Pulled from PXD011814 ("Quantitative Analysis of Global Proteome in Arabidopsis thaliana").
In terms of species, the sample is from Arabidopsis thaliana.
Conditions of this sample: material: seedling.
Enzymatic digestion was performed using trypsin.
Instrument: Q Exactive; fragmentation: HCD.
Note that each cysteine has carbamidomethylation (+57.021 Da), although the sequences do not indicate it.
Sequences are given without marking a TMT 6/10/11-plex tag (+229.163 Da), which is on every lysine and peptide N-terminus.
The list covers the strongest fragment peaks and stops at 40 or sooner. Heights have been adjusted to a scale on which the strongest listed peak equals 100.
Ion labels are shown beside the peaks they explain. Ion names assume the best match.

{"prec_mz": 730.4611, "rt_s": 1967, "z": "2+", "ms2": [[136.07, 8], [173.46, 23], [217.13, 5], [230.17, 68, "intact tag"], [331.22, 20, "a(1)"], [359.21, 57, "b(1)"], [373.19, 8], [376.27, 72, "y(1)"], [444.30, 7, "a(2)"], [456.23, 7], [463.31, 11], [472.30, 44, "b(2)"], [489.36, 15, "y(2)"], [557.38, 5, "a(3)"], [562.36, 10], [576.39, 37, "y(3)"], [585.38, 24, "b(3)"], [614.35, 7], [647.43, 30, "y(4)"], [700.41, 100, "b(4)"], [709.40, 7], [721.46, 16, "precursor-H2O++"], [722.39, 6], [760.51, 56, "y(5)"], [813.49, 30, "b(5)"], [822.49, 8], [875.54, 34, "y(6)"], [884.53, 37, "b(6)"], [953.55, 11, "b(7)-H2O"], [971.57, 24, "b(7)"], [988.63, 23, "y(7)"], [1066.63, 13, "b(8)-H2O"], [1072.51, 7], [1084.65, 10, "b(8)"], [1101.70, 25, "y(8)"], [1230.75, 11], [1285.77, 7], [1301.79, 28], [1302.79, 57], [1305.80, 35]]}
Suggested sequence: ELLDLASIK - 0.99
Mods: only the fixed ones | Formula: C61[13C]8H120N12[15N]2O19 | Theoretical neutral mass: 1458.9063 Da | Bonds covered: 8 of 8 | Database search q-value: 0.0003 | Observed mass: 1458.908 Da | Order not shown by the fragments: none